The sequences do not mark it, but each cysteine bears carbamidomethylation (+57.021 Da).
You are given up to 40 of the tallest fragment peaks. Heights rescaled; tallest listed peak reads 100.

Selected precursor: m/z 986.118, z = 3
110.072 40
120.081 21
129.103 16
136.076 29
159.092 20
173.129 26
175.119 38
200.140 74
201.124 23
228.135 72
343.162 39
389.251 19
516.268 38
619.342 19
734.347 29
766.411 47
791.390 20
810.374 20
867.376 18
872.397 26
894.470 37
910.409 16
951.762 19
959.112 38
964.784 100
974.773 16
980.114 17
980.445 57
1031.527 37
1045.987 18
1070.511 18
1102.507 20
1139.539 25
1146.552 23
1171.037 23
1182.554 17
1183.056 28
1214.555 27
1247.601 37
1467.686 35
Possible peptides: {"NLDWSHNFTNM[+15.9949]LGYTDHQFTELTR": "99%"}
Elemental formula: C130H186N36O42S | Matched intensity: 80% | From protein: Citrate synthase, mitochondrial (CS, O75390) | Protein positions: 233-256 | Species: Homo sapiens | Residues whose order the peaks leave open: N1-L2, F8-L12, G13-Y14, T20-E21, L22-T23
Ions assigned: 110.072 (immonium H) | 120.081 (immonium F) | 136.076 (immonium Y) | 159.092 (immonium W) | 175.119 (y1) | 200.140 (a2) | 228.135 (b2) | 343.162 (b3) | 389.251 (y3) | 516.268 (y8++) | 619.342 (y5) | 734.347 (y12++) | 766.411 (y6) | 867.376 (b7) | 894.470 (y7) | 910.409 (y22+++) | 964.784 (precursor-CH4SO+++) | 980.114 (precursor-H2O+++) | 980.445 (precursor-NH3+++) | 1031.527 (y8) | 1070.511 (y18-CH4SO++) | 1102.507 (y18++) | 1146.552 (y9) | 1171.037 (y19++) | 1182.554 (y20-CH4SO++) | 1183.056 (y20-CH4SO++ 13C) | 1214.555 (y20++) | 1247.601 (y10) | 1467.686 (y12)

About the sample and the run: Organism of origin: Homo sapiens. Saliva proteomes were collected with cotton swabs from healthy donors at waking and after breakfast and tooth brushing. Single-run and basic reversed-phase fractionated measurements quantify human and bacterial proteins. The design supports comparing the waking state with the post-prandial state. Sample details: material: saliva; clinical group: healthy; fraction: 3. Fragmentation type: HCD.